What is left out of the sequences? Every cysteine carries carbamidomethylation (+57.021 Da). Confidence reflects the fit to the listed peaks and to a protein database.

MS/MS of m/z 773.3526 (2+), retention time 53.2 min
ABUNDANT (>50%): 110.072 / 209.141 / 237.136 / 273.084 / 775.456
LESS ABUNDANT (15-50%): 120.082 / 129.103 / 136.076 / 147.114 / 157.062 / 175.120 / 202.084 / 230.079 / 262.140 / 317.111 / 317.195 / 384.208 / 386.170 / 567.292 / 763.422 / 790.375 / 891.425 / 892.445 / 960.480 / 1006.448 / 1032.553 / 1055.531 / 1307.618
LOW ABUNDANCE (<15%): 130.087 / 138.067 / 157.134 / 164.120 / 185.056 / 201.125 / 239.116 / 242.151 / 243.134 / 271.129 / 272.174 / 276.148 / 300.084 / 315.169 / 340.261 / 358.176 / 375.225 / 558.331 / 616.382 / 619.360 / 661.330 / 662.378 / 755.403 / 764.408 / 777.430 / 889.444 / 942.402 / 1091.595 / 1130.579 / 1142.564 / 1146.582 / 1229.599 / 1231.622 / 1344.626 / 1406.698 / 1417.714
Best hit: SNDSSYETSSIIDK
Conf.: 99%
PTMs: none | Theoretical neutral mass: 1544.6842 Da | Mass error: +4.2 ppm | Bond coverage: 9 of 13 | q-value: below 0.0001 | Protein match: Serine/threonine-protein phosphatase 2A activator 2 (RRD2, Q59ST6) | Protein positions: 43-56 | Taxon: Candida albicans | Order not shown by the fragments: S1-N2, Y6-E7, S9-I11
Identified fragments: 129.10 = y1-H2O, 130.09 = y1-NH3, 136.08 = imm(Y), 147.11 = y1, 185.06 = b2-NH3, 202.08 = b2, 262.14 = y2, 300.08 = b3-NH3, 317.11 = b3, 375.23 = y3, 662.38 = y6, 763.42 = y7, 1055.53 = y9, 1142.56 = y10, 1229.60 = y11, 1344.63 = y12

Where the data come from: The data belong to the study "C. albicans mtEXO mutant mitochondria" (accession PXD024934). Source species: Candida albicans. Conditions of this sample: material: isolated mitochondria; extract: FASP trypsin digest. The peptides come from proteins digested with trypsin. Acquired on LTQ Orbitrap Elite with HCD.